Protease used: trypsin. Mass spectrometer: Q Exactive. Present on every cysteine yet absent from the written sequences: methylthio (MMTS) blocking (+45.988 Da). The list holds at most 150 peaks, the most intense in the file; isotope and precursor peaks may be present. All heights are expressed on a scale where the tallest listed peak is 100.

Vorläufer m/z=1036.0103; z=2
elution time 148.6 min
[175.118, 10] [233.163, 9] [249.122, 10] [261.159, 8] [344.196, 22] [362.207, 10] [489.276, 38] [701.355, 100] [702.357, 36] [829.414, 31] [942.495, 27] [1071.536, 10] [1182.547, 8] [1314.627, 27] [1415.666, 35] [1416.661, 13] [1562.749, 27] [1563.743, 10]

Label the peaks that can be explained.
ion	m/z
y6	701.355
y4	489.276
y6 isotope	702.357
y12	1415.666
y7	829.414
y8	942.495
y13	1562.749
y11	1314.627
b3-H2O	344.196
y12 isotope	1416.661
y1	175.118
y9	1071.536
internal FT	249.122
y13 isotope	1563.743
b3	362.207
a2	233.163
b2	261.159

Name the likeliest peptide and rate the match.
  LFTFFTNEELQPDSVQR - 99%

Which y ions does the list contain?
y1, y4, y6, y7, y8, y9, y11, y12 and y13.

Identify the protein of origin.
Metal resistance protein YCF1 (YCF1, P39109), residues 598 to 614.